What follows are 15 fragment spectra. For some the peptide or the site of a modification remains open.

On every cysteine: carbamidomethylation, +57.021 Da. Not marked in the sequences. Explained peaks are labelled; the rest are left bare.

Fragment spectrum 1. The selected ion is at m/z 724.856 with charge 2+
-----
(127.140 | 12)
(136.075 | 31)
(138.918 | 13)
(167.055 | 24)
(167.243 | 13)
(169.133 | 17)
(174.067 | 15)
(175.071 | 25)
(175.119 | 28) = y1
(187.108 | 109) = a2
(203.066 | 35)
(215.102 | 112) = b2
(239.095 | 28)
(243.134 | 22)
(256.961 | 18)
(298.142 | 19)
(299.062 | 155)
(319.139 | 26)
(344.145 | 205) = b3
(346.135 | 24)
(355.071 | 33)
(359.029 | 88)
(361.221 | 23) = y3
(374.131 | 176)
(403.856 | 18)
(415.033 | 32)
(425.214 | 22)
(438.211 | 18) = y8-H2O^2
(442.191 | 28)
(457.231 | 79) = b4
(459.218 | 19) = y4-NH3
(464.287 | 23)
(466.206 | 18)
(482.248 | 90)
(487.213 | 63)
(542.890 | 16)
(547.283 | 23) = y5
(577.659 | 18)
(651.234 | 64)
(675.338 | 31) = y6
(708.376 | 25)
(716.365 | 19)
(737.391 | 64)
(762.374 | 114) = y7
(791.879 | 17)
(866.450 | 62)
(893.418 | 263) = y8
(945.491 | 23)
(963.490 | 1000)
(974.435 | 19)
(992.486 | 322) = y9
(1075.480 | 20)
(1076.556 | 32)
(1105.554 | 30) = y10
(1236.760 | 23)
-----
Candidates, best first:
#1 DVEIVMSQAN(deam)VSR	near certain, 98%
Measured neutral mass: 1447.697 Da
Order not shown by the fragments: D1-V2, A9-N10, V11-S12

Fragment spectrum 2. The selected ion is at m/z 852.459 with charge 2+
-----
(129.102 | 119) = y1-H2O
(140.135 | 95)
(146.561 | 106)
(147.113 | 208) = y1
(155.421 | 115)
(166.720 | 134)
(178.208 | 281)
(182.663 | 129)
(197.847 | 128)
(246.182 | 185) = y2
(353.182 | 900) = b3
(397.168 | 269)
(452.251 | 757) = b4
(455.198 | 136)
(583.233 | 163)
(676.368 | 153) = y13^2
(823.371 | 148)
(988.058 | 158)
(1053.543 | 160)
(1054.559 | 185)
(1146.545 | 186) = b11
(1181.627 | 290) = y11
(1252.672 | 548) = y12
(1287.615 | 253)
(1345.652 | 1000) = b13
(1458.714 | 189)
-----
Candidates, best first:
#1 (pyro)-EQLVAAGHEQTQAIVK	toss-up, 40%
#2 other	toss-up, 60%
Measured neutral mass: 1702.903 Da

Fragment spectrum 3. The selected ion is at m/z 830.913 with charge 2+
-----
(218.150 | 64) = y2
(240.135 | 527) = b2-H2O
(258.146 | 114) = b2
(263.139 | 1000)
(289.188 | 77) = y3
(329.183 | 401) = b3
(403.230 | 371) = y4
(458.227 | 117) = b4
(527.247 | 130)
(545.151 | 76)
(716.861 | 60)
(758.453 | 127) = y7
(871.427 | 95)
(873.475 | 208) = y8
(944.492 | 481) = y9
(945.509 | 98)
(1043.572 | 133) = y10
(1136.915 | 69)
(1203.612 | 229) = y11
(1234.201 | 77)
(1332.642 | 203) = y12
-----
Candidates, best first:
#1 (carb)-TIAECVADELINAAK	very likely, 90%
Measured neutral mass: 1659.811 Da
Order not shown by the fragments: T1-I2, E9-I11, A14-K15

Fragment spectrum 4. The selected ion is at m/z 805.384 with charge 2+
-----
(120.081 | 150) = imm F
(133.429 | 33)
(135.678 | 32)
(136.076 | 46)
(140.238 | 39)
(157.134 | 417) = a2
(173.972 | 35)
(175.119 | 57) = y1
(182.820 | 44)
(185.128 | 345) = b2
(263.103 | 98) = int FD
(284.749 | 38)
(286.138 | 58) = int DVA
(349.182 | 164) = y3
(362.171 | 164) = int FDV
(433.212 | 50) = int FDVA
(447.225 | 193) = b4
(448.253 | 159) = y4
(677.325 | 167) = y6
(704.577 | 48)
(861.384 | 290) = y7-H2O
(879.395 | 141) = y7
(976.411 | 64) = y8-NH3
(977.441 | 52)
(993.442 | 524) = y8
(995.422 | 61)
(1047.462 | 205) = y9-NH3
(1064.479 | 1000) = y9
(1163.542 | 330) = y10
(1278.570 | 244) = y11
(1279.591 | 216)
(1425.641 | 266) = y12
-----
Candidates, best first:
#1 AIFDVANW(ox)NDVSSR	very likely, 90%
Measured neutral mass: 1608.753 Da
Order not shown by the fragments: A1-I2, N9-D10

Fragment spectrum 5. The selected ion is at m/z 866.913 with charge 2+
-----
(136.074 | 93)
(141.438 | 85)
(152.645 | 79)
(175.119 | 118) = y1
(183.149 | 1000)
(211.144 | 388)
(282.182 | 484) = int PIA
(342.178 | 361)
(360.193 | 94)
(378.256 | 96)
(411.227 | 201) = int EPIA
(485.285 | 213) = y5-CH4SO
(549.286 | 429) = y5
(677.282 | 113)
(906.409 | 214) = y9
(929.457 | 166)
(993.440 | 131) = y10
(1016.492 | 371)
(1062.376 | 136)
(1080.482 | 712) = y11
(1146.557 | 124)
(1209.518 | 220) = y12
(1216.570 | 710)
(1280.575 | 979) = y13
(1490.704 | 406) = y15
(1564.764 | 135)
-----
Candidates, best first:
#1 LEPIAESSGANN(deam)GAM(ox)VR	near certain, 98%
Measured neutral mass: 1731.811 Da
Order not shown by the fragments: L1-E2, P3-I4, G9-N12, G13-V16

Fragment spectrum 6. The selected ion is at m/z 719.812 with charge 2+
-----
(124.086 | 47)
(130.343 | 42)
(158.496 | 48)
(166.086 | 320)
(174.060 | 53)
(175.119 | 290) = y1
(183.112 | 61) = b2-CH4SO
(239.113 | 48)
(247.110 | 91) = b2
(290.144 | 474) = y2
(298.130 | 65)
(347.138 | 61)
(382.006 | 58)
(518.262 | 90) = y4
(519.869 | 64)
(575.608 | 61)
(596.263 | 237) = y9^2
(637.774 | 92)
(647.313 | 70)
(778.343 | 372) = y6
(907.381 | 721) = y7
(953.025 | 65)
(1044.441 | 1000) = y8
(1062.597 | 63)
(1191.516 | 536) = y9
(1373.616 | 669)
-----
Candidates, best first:
#1 VM(ox)FHEMELDDR as its M+1 isotope	near certain, 99%
Measured neutral mass: 1437.609 Da (M+1 peak)
Order not shown by the fragments: V1-M2, M6-E7, L8-D9

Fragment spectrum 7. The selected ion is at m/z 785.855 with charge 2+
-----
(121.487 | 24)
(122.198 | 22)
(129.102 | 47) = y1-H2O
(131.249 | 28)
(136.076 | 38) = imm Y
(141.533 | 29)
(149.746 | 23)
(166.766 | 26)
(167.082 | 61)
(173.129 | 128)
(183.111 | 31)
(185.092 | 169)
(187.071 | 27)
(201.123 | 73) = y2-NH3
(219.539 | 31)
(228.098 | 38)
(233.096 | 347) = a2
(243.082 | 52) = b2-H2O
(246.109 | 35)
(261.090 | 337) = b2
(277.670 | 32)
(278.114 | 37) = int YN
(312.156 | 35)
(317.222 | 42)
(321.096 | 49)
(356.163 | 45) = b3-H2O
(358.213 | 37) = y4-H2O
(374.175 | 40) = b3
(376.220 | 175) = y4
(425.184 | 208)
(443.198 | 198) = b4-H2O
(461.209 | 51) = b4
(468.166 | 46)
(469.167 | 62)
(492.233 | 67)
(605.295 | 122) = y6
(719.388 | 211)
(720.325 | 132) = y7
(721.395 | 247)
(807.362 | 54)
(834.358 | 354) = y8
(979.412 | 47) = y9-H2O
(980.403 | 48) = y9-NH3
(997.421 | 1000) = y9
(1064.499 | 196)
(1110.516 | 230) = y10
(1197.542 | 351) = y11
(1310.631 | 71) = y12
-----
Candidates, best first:
#1 EMLSIYNDNN(deam)GTAK	very likely, 95%
Measured neutral mass: 1569.695 Da
Order not shown by the fragments: E1-M2, N9-N10, G11-K14

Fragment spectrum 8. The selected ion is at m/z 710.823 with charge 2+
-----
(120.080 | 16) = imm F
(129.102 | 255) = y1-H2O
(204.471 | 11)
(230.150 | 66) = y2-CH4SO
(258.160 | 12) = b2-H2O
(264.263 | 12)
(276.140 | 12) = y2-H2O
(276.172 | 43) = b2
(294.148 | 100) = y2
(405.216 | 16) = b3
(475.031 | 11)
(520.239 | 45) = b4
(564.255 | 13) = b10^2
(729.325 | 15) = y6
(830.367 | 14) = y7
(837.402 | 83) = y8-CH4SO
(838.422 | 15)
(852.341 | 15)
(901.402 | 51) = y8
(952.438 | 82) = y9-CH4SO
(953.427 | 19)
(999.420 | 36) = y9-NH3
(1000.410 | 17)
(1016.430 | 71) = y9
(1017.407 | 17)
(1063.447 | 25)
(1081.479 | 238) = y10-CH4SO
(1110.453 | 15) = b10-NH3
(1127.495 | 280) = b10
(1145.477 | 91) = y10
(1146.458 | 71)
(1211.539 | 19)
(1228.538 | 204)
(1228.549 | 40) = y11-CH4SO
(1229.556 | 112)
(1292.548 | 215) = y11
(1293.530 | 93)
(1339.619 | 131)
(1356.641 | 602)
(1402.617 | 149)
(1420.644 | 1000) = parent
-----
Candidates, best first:
#1 KFEDATVQADM(ox)K plus a sodium ion in place of a proton (+21.982 Da), site not determined	very likely, 90%
Measured neutral mass: 1419.631 Da

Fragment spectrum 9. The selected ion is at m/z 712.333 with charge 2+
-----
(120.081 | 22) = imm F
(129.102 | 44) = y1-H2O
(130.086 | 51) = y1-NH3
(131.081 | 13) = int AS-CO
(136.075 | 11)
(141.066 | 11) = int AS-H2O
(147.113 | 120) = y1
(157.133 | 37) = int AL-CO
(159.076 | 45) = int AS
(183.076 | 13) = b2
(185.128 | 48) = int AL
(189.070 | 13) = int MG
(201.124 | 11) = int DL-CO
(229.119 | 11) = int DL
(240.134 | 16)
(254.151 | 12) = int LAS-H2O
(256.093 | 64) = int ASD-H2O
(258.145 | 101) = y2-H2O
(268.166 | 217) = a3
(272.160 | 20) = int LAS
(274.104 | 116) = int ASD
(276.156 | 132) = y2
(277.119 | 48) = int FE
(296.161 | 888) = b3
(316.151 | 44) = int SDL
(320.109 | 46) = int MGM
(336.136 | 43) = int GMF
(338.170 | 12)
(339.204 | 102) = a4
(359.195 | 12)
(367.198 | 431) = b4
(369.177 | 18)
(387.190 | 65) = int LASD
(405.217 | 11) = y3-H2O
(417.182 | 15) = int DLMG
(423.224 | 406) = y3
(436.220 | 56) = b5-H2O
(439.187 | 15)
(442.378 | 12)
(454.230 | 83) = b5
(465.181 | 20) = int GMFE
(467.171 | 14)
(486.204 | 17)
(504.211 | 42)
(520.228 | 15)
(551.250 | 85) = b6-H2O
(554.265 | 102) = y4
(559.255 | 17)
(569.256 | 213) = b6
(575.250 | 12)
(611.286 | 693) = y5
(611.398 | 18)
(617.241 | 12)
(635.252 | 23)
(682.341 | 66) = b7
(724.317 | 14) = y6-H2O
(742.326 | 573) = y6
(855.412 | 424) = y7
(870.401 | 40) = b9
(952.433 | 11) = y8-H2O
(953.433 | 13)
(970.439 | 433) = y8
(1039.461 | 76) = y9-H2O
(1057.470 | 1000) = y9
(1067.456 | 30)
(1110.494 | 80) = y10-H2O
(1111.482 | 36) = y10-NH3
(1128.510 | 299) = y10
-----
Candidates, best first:
#1 (pyro)-EALASDLMGMFEK	likely, 75%
#2 other	long shot, 25%
Measured neutral mass: 1422.651 Da

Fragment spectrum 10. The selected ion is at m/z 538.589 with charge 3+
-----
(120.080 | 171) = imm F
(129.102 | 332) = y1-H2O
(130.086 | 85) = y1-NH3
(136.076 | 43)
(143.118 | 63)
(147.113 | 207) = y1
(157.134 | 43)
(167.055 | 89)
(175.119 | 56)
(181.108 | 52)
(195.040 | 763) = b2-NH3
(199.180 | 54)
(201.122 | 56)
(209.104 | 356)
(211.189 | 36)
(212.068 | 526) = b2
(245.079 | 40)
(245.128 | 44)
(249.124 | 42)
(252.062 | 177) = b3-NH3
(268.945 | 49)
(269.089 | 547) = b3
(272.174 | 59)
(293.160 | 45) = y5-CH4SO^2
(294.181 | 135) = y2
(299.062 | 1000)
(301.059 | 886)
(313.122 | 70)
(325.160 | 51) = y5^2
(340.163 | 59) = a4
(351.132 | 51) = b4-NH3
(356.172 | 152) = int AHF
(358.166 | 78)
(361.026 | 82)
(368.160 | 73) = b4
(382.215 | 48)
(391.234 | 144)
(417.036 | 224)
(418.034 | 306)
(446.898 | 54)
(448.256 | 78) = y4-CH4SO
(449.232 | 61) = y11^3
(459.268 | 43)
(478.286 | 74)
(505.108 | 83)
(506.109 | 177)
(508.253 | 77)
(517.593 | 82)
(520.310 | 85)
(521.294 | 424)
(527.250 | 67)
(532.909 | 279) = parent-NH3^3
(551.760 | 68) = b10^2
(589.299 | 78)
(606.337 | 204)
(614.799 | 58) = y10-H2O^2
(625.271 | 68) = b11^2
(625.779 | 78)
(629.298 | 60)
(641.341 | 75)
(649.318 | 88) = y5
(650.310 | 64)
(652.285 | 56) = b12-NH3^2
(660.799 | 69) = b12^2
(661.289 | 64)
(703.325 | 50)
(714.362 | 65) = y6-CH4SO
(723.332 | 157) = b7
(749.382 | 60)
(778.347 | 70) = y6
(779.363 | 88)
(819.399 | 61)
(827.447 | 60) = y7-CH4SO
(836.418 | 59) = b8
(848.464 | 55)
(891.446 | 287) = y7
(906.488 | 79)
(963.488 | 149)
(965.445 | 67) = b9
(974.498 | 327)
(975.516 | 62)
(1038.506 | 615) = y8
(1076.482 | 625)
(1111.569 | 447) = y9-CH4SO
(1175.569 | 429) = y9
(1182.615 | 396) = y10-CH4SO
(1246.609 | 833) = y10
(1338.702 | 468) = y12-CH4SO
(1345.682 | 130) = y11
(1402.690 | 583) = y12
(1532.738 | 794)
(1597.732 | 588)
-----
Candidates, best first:
#1 N(-nh3)NGVAHFLEHM(ox)AFK	long shot, 35%
#2 NN(-nh3)GVAHFLEHM(ox)AFK	long shot, 35%
#3 other	long shot, 30%
The fragments leave the site open.
Measured neutral mass: 1612.745 Da

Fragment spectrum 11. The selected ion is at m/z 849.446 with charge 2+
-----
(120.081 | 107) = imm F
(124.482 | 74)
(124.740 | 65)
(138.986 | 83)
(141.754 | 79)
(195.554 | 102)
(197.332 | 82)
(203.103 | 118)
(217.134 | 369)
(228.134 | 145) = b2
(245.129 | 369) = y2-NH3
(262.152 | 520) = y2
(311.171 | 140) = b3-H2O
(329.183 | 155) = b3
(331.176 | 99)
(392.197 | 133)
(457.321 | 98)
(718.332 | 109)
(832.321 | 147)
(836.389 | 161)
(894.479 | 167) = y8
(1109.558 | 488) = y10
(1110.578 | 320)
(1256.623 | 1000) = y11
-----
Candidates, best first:
#1 LNTLFSQFGVITN(deam)SR	very likely, 90%
Measured neutral mass: 1696.877 Da
Order not shown by the fragments: L1-N2, S6-Q7, F8-N13, S14-R15

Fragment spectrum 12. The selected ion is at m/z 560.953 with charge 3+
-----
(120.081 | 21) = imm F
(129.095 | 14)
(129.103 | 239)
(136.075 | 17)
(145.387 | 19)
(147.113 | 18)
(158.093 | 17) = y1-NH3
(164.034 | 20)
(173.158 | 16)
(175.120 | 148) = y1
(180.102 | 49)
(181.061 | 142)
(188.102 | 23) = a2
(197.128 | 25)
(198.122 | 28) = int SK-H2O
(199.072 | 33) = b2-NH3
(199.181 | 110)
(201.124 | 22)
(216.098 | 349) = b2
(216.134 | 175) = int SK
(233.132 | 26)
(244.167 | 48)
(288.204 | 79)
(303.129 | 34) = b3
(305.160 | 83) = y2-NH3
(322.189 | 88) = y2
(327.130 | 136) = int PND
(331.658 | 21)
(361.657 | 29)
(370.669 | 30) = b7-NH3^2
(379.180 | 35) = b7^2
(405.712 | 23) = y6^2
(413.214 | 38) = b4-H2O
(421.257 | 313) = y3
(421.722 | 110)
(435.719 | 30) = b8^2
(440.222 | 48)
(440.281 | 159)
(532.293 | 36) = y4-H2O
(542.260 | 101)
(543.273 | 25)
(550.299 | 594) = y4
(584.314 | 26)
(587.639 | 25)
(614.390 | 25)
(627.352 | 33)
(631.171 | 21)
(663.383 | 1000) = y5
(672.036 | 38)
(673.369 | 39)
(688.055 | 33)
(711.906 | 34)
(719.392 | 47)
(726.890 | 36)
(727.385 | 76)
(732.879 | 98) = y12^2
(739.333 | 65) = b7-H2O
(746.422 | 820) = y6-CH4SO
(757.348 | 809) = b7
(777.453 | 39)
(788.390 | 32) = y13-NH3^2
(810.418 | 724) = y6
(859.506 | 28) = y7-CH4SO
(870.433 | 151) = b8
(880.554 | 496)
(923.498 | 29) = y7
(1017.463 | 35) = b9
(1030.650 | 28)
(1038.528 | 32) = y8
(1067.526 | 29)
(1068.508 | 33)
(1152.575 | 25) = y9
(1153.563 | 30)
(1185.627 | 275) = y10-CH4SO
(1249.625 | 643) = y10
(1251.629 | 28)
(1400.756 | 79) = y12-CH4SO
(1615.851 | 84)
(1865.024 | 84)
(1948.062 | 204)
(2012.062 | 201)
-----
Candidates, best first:
#1 SQSKPNDIM(ox)LEVFR as its M+1 isotope	near certain, 99%
Measured neutral mass: 1679.837 Da (M+1 peak)
Order not shown by the fragments: S1-Q2

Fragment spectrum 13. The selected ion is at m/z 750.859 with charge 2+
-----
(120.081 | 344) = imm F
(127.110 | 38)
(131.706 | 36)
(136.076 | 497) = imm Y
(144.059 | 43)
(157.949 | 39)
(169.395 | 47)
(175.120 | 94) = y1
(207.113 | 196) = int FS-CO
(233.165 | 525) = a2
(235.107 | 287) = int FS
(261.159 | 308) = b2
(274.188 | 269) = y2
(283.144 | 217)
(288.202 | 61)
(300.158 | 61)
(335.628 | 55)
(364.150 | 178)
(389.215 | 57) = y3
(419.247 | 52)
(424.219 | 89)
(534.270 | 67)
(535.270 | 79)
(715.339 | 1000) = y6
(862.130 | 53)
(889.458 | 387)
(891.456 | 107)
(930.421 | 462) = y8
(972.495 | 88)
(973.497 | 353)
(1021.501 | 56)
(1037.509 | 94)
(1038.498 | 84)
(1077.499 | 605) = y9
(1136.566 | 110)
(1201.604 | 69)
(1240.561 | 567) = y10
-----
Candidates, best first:
#1 FIYFSQPNN(deam)DVR	likely, 70%
#2 FIYFSQPN(deam)NDVR	long shot, 25%
The fragments leave the site open.
Measured neutral mass: 1499.703 Da

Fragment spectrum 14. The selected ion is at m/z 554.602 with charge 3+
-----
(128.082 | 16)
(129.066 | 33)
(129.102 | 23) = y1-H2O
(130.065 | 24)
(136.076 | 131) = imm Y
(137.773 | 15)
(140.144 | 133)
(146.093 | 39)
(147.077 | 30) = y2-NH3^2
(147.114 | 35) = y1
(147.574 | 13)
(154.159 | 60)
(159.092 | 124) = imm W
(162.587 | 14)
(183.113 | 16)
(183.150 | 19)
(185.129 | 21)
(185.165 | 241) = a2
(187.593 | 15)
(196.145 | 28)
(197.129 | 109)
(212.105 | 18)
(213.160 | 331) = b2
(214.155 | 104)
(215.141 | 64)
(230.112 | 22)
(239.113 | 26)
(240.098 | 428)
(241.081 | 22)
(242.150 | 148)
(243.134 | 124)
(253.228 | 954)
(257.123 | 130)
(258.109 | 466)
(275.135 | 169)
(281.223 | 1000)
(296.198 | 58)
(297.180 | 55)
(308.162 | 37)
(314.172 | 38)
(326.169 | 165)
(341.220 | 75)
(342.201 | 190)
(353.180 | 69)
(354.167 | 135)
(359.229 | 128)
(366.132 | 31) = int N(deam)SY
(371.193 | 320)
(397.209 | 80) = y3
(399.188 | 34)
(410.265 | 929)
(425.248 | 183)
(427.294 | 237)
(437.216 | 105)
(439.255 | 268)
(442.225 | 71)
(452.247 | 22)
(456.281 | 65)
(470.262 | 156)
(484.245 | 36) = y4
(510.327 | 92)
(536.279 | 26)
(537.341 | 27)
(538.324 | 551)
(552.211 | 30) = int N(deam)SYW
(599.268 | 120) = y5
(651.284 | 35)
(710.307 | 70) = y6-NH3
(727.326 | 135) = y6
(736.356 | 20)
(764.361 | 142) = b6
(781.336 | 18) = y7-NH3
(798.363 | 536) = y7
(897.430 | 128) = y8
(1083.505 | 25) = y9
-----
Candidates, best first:
#1 VLN(deam)SYWVAQDSSYK as its M+1 isotope	very likely, 90%
Measured neutral mass: 1660.784 Da (M+1 peak)
Order not shown by the fragments: V1-L2, N3-Y5, S12-Y13

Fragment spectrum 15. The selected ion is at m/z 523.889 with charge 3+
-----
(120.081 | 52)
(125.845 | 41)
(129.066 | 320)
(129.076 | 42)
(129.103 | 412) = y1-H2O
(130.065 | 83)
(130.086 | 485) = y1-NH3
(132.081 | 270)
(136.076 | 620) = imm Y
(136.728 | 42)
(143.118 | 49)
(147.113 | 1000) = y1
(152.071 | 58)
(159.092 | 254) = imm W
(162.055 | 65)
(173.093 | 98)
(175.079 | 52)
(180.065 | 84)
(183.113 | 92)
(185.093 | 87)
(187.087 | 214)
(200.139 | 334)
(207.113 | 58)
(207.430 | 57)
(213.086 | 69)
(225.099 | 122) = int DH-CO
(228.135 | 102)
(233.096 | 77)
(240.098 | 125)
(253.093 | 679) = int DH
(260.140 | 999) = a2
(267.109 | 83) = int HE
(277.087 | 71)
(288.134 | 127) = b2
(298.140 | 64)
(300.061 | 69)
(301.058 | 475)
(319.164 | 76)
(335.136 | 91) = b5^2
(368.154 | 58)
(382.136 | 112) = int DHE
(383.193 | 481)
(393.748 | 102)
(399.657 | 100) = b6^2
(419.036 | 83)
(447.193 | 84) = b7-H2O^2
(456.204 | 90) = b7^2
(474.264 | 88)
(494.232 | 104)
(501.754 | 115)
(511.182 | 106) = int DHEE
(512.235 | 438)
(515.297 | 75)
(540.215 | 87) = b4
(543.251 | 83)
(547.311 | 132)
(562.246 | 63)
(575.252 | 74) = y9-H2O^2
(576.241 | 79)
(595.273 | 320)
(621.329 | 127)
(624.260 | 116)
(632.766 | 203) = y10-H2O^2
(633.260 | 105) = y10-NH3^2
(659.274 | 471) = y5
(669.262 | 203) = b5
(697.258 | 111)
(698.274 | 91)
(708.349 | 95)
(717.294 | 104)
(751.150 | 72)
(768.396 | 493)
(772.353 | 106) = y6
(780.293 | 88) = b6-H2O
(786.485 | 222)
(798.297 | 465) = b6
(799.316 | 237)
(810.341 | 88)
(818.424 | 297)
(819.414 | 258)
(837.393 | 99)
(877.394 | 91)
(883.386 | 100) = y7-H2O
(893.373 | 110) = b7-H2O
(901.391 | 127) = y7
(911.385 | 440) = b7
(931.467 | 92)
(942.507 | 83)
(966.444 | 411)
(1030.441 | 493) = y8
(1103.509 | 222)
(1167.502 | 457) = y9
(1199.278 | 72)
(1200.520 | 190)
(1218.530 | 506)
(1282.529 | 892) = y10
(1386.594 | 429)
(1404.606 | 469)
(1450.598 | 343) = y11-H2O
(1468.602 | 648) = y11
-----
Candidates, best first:
#1 TWDHEELM(diox)EGYK	very likely, 85%
#2 other	long shot, 15%
Measured neutral mass: 1568.645 Da
Order not shown by the fragments: M8-Y11

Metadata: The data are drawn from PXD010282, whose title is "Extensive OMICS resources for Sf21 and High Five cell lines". Species listed for the study: Spodoptera frugiperda and Trichoplusia ni. enzyme=trypsin. Fragment peaks have been charge-reduced to 1+ wherever their charge could be determined.